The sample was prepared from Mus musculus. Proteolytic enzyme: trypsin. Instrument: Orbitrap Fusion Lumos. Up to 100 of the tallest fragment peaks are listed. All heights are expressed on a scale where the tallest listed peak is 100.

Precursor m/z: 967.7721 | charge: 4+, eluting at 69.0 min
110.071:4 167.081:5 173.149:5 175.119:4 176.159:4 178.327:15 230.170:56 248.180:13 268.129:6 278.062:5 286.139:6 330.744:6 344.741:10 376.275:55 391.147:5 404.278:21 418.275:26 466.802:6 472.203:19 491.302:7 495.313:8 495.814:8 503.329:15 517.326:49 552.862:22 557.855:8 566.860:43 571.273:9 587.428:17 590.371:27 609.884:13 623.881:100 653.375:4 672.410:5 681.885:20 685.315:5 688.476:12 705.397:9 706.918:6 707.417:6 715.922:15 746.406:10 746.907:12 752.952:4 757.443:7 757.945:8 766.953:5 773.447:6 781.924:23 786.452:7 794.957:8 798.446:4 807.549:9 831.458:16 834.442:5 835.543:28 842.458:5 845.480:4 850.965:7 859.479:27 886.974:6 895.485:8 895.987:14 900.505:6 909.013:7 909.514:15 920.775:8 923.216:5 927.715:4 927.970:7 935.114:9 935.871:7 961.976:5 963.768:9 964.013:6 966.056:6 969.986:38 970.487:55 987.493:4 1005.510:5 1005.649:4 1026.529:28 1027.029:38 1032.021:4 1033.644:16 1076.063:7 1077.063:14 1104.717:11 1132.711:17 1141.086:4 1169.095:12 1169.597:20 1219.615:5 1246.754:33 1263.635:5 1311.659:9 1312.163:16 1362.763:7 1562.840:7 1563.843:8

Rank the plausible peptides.
[TMT6plex]-K[TMT6plex]TFPTVNPSTGEVIC[Methylthio]QVAEGNK[TMT6plex]EDVDK[TMT6plex], probability 0.99

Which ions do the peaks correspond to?
230.170 = intact tag, 268.129 = int PST-H2O, 278.062 = int C[Methylthio]Q, 286.139 = int PST, 344.741 = b2++, 376.275 = y1+, 391.147 = int IC[Methylthio]Q, 418.275 = b3++, 466.802 = b4++, 472.203 = int PSTGE, 491.302 = y2+, 517.326 = b5++, 557.855 = b6-H2O++, 566.860 = b6++, 571.273 = int PSTGEV, 587.428 = b1+, 590.371 = y3+, 623.881 = b7++, 653.375 = y7++, 672.410 = b8++, 681.885 = y8++, 688.476 = b2+, 705.397 = y4+, 706.918 = b9-H2O++, 707.417 = b9-NH3++, 715.922 = b9++, 746.406 = y9++, 746.907 = y9++ iso1, 757.443 = b10-H2O++, 757.945 = b10-H2O++ iso1, 781.924 = y10++, 786.452 = b11-NH3++, 794.957 = b11++, 807.549 = a3+, 831.458 = y11++, 834.442 = y5+, 835.543 = b3+, 850.965 = b12-NH3++, 859.479 = b12++, 886.974 = y12-NH3++, 895.485 = y12++, 895.987 = y12++ iso1, 900.505 = b13-NH3++, 909.013 = b13++, 969.986 = y13++, 970.487 = y13++ iso1, 1005.649 = a5+, 1026.529 = y14++, 1027.029 = y14++ iso1, 1033.644 = b5+, 1076.063 = y15++, 1104.717 = a6+, 1132.711 = b6+, 1169.095 = y17++, 1169.597 = y17++ iso1, 1219.615 = y18++, 1246.754 = b7+, 1311.659 = y20++, 1312.163 = y20++ iso1, 1362.763 = y8+, 1562.840 = y10+, 1563.843 = y10+ iso1

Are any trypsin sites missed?
2, namely after K1 and K22.

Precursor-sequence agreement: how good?
The error is +0.6 ppm, given a calculated m/z of 967.7715.

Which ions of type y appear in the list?
y1, y2, y3, y4, y5, y7, y8, y9, y10, y11, y12, y13, y14, y15, y17, y18 and y20.

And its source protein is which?
Aldehyde dehydrogenase, mitochondrial (Aldh2, P47738), residues 54 to 80.